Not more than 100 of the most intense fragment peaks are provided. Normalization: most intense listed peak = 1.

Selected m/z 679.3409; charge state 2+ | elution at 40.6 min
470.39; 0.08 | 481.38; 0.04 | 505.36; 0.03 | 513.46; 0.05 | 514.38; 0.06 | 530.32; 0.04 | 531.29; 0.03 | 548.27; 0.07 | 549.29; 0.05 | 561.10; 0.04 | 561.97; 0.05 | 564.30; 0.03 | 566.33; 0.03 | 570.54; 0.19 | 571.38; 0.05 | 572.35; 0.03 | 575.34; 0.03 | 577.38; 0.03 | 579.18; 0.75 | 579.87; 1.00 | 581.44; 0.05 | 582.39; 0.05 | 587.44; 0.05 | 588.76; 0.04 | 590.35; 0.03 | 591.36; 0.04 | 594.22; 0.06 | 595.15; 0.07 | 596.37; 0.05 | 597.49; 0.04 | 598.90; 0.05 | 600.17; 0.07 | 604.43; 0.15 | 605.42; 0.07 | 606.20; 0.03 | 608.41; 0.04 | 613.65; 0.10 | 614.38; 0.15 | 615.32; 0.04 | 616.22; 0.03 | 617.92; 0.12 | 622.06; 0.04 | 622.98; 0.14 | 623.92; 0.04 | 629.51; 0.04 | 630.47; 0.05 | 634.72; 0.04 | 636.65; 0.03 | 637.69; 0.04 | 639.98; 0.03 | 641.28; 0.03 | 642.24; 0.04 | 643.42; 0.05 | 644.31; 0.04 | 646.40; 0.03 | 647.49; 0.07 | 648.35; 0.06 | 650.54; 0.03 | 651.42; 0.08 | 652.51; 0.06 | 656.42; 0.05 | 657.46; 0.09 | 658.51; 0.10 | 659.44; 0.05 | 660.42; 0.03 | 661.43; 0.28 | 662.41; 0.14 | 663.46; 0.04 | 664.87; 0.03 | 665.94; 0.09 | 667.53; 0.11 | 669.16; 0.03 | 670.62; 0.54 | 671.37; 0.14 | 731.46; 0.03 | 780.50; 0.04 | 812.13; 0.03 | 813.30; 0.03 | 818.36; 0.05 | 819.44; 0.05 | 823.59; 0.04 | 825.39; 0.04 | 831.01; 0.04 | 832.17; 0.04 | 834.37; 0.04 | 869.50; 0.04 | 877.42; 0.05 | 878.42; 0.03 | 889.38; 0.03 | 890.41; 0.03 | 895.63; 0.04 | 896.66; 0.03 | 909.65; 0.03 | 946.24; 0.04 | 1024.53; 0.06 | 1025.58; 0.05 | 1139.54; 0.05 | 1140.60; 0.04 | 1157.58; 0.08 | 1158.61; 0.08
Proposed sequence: LSPNQSHLFDSL
Assignment confidence: 0.99
Could also be: -
Modifications: none; Chemical formula: C60H92N16O20; Precursor mass error: -0.1 ppm; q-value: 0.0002; Cleavage: one end was not made by the enzyme; Residues the ladder does not order: P3-Q5, D10-L12
Assigned peaks: 570.54: b10++ or y10-H2O++, 579.18: y10++, 594.22: y5, 622.98: y11++, 670.62: parent-H2O++, 731.46: y6, 818.36: y7, 877.42: b8, 878.42: b8 13C, 1024.53: b9, 1157.58: y10

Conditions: Sample details: run type: standard; material: synthetic tryptic peptide pool. MS/MS on Orbitrap Fusion ETD, fragmentation by CID. Fragment masses are of low resolution, good to about 0.5 m/z. Source: synthetic peptides.